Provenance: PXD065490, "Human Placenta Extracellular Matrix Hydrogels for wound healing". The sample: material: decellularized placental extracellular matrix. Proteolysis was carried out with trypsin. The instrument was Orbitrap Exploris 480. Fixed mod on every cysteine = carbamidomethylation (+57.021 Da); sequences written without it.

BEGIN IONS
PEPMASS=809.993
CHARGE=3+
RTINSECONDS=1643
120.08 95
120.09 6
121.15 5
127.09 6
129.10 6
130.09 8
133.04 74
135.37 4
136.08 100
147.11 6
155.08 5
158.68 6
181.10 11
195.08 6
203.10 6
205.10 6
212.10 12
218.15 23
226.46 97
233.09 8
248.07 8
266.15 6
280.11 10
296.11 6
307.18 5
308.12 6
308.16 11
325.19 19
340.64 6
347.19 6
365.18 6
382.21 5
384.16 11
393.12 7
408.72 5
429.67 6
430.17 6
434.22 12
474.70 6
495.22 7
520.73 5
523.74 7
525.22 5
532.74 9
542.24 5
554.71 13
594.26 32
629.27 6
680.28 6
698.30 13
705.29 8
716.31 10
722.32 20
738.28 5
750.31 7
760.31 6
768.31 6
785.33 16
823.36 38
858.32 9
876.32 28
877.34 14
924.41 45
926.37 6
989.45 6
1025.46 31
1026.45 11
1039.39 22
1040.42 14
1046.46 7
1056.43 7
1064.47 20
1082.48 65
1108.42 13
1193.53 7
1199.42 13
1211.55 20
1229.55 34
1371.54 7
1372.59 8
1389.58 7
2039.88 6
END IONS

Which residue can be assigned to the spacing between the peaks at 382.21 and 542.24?
That is a gap of 160.03, so it matches cysteine (C) with carbamidomethylation (residue mass 160.03).

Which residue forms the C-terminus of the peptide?
Lysine, written K.

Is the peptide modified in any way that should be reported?
No, none to report.

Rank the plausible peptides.
NPLGCSSCYCFGTTTQCSEAK
Estimated confidence: 0.99

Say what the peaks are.
136.08 (imm. Y); 120.08 (imm. F); 133.04 (imm. C(cam)); 1082.48 (y10); 924.41 (y8); 823.36 (y7); 1229.55 (y11); 594.26 (y5); 1025.46 (y9); 876.32 (b8); 218.15 (y2); 1039.39 (b9); 1211.55 (y11-H2O); 722.32 (y6); 1064.47 (y10-H2O); 325.19 (b3); 698.30 (b7-H2O); 1199.42 (b10); 212.10 (b2); 434.22 (y4); 308.16 (b3-NH3); 716.31 (b7); 532.74 (y10-H2O^2); 858.32 (b8-H2O); 705.29 (y6-NH3); 130.09 (y1-NH3); 248.07 (int(CS)); 1371.54 (y12-H2O); 1389.58 (y12); 768.31 (y13-NH3^2); 147.11 (y1); 203.10 (int(TT)); 629.27 (b6); 347.19 (y3); 195.08 (b2-NH3); 365.18 (b4-NH3); 205.10 (int(FG)); 129.10 (y1-H2O); 382.21 (b4); 307.18 (b3-H2O); 542.24 (b5); 525.22 (b5-NH3)